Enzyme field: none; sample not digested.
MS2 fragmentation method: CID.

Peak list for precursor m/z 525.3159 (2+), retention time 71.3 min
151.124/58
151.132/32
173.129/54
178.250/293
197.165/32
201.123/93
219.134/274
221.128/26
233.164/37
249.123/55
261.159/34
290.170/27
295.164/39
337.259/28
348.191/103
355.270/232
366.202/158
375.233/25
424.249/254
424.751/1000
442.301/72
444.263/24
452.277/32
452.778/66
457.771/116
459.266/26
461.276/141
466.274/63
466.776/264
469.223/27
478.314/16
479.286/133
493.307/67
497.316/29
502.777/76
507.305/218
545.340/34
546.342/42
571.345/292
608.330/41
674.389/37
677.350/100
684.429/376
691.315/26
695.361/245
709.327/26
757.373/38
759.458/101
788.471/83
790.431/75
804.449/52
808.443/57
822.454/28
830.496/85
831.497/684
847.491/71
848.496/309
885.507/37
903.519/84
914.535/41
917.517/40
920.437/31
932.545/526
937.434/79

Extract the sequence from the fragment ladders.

The precursor is at m/z 525.3159, its charge is 2+, and its neutral mass is 1048.617 Da.

y ladder as read from the C-terminus, with water plus a proton (19.018) as the base:
y2 219.134: +200.116 = maybe L/I + S, or T + V; order not shown
y3 366.202: +147.068 = F
y4 479.286: +113.084 = L/I
y5 608.330: +129.044 = E
y6 695.361: +87.031 = S
y7 808.443: +113.082 = L/I
Difference between MH+ and the last y ion: 241.18 = maybe K + L/I; order not shown

The b ions, taken from the N-terminus, build up from a proton (1.007):
b? 355.270: +354.263 = an unread stretch
b? 442.301: +87.031 = S
b? 571.345: +129.044 = E
b? 684.429: +113.084 = L/I
b? 831.497: +147.068 = F
b? 932.545: +101.048 = T
What remains between the final b ion and the whole peptide (MH+, less water)? 99.07 = V

These steps get as far as [241.18]LSELFTV, leaving the gaps open. Mass does not tell L from I, so L stands for either.

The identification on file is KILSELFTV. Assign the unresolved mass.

241.18 Da is KI, whose residues add up to 241.179.
Its calculated mass is 1048.617 Da, and the precursor gives 1048.617.

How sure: 99%
Peak identities:
  831.497 b7+
  932.545 b8+
  684.429 b6+
  571.345 b5+
  219.134 y2+
  466.776 b8++
  695.361 y6+
  355.270 b3+
  366.202 y3+
  461.276 y4-H2O+
  479.286 y4+
  457.771 b8-H2O++
  348.191 y3-H2O+
  677.350 y6-H2O+
  201.123 y2-H2O+
  903.519 y8-H2O+
  790.431 y7-H2O+
  442.301 b4+
  808.443 y7+
  249.123 int FT
  608.330 y5+
  914.535 b8-H2O+
  233.164 int LF-CO
  261.159 int LF
  337.259 b3-H2O+
  221.128 int FT-CO